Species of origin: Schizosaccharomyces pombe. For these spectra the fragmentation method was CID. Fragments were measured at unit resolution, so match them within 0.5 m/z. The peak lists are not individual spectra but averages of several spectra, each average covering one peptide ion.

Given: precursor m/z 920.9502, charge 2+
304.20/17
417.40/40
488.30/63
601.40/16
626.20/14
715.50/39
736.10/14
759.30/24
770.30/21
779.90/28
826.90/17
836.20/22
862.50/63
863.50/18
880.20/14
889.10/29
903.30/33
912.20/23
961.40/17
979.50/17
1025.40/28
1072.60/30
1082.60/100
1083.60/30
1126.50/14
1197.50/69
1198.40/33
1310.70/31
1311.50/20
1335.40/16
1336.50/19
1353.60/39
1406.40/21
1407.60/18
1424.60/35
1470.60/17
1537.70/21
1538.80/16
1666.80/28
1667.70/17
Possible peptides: {"GILSC(cam)LDGYM(ox)NLALER": "near certain, 99%"}
Molecular formula: C78H129N21O26S2; Calculated monoisotopic mass: 1839.8859 Da; Protein match: LSM complex subunit lsm6 (lsm6, Q9UUI1)
Fragment matches: 304.20: y2 | 417.40: y3 | 488.30: y4 | 601.40: y5 | 626.20: b6-H2O | 715.50: y6 | 736.10: y12++ | 759.30: b7 | 826.90: y14-H2O++ | 836.20: y14++ | 862.50: y7 | 863.50: y7 iso1 | 912.20: precursor-H2O++ | 961.40: b9-H2O | 979.50: b9 | 1025.40: y8 | 1082.60: y9 | 1083.60: y9 iso1 | 1126.50: b10 | 1197.50: y10 | 1198.40: y10 iso1 | 1310.70: y11 | 1311.50: y11 iso1 | 1336.50: b12-NH3 | 1353.60: b12 | 1424.60: b13 | 1470.60: y12 | 1537.70: b14 | 1538.80: b14 iso1 | 1666.80: b15 | 1667.70: b15 iso1